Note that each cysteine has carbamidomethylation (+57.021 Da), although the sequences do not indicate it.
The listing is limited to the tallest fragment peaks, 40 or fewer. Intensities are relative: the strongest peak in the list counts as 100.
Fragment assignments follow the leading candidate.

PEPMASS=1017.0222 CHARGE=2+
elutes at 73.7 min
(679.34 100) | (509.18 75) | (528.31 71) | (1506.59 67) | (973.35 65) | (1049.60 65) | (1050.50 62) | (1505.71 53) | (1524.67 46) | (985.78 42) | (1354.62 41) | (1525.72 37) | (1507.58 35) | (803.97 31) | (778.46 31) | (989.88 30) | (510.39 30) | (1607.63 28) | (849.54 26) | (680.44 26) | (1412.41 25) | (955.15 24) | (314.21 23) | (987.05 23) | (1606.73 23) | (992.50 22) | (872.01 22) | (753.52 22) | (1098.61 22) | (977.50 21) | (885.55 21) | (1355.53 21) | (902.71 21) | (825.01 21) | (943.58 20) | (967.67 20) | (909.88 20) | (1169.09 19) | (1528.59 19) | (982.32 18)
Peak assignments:
mz,ion
314.21,b3
509.18,y4
528.31,b5
679.34,y6
680.44,y6 isotope
753.52,y14²⁺
778.46,y7
803.97,y15²⁺
885.55,b8
909.88,y17²⁺
992.50,y9
1049.60,y10
1354.62,b13
1355.53,b13 isotope
1505.71,y14
1524.67,b15
1525.72,b15 isotope
1606.73,y15
1607.63,y15 isotope
Interpretation: DVVITPEMVGS(fo)VVGIYNGR (0.85) / none of these (0.15)
Modifications: formylation on S11 | Chemical formula: C89H145N23O29S | Calculated mass: 2032.0299 Da | Error: -0.0 ppm | Precursor neutral mass: 2032.030 Da | Order not shown by the fragments: D1-V2, P6-M8, S11-V12, G14-I15, Y16-R19

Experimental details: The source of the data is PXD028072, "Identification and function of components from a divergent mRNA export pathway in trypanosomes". The biological material was derived from Trypanosoma cruzi Dm28c. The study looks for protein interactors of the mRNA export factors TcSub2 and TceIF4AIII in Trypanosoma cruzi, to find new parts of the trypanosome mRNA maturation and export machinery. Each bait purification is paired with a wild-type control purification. Sample details: strain: Dm28c; treatment: pull-down bait TcSub2. The peptides come from proteins digested with trypsin. The spectra were recorded on LTQ Orbitrap XL ETD. Fragment masses are of low resolution, good to about 0.5 m/z.